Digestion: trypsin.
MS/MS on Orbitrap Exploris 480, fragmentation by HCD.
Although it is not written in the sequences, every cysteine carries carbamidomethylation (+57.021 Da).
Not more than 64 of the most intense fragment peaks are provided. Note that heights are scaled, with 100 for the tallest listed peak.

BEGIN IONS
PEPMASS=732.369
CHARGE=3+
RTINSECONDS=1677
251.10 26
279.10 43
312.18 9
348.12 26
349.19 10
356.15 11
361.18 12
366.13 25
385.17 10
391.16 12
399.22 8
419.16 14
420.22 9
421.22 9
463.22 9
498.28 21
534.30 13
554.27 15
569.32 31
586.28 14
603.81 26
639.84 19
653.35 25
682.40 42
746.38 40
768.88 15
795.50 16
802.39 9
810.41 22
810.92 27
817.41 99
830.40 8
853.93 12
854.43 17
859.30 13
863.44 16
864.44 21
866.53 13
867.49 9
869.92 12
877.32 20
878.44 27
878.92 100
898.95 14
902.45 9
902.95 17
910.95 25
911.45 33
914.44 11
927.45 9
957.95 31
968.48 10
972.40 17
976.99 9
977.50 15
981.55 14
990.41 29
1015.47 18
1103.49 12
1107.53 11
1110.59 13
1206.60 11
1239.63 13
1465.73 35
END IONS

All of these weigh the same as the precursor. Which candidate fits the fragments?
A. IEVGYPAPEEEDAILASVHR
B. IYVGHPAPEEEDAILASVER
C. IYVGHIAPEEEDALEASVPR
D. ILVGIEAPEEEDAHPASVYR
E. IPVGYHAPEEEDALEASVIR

The answer is A. Ion matches (b and y): 15 for A, 0 for B, 0 for C, 0 for D and 0 for E.

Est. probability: 0.99
Ion assignments: 312.18: y2 | 356.15: internal PEE | 399.22: b4 | 498.28: y4 | 569.32: y5 | 682.40: y6 | 768.88: y14²⁺ | 817.41: y15²⁺ | 866.53: y8 | 898.95: y16²⁺ | 927.45: y17²⁺ | 968.48: y18-NH3²⁺ | 976.99: y18²⁺ | 977.50: y18²⁺ M+1 | 981.55: y9 | 1110.59: y10 | 1239.63: y11 | 1465.73: y13